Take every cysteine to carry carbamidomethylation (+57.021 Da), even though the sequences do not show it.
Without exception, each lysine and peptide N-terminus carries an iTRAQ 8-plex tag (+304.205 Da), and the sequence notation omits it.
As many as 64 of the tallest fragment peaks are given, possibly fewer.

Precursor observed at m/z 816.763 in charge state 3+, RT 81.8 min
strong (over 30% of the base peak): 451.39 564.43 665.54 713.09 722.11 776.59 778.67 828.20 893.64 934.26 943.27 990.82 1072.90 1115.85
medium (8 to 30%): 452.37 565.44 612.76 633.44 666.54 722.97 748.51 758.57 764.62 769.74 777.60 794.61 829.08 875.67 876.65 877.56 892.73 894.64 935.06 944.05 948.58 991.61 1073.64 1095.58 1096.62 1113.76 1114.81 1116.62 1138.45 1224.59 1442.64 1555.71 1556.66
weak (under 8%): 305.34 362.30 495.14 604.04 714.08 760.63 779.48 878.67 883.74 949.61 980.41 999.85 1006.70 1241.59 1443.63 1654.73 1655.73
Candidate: GTGLDEAM[Oxidation]EW[Dioxidation]LVETLK, probability 90%
Modifications: oxidation on M8 and dioxidation on W10
Elemental formula: C93[13C]14H174N24[15N]2O36S
Calculated monoisotopic mass: 2447.2715 Da
Intensity explained: 78%
Backbone bonds with an ion: 13 of 15
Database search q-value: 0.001
Precursor neutral mass: 2447.267 Da
Order not shown by the fragments: T2-L4
Identified fragments:
y_1: 451.39
y_2: 564.43
y_3: 665.54
y_4: 794.61
y_5: 893.64
y_6: 1006.70
b_1: 362.30
b_4: 633.44
b_5: 748.51
b_6: 877.56
b_7: 948.58
b_8: 1095.58
b_9: 1224.59
b_9++: 612.76
b_10: 1442.64
b_10++: 722.11
b_11: 1555.71
b_11++: 778.67
b_12: 1654.73
b_12++: 828.20
b_13++: 892.73
b_14++: 943.27
b_15++: 999.85
y_4-H2O: 776.59
y_5-H2O: 875.67
b_10-H2O++: 713.09
b_13-H2O++: 883.74
b_14-H2O++: 934.26
b_15-H2O++: 990.82
y_1 iso1: 452.37
y_2 iso1: 565.44
y_3 iso1: 666.54
y_4-H2O iso1: 777.60
b_6 iso1: 878.67
y_5 iso1: 894.64
b_7 iso1: 949.61
b_8 iso1: 1096.62
b_10 iso1: 1443.63
b_11 iso1: 1556.66
b_12 iso1: 1655.73

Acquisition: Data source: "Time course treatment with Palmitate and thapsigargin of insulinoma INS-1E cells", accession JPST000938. Organism: Rattus rattus. Sample conditions: material: INS-1E insulinoma cells; strain: INS-1E. Digestion of the proteins employed trypsin. Instrument: LTQ Orbitrap Velos, CID. MS2 resolution: low (0.5 m/z tolerance).